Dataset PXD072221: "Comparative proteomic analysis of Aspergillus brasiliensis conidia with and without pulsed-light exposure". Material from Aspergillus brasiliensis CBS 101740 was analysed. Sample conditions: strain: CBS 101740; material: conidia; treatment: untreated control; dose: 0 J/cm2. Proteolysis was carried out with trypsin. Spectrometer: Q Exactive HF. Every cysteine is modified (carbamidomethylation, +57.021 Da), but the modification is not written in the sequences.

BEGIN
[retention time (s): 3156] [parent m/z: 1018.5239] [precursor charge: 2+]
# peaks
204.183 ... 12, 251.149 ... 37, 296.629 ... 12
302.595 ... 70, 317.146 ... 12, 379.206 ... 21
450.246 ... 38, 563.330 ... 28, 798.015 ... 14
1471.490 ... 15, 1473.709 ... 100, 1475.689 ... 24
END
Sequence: LHQAIPDLSSAGVLNDTER
P(correct): 0.60
Next best: nothing close
Ion assignments: {"y14": 1473.709, "b2 +LH": 251.149, "b3 +Q": 379.206, "b4 +A": 450.246, "b5 +I": 563.330}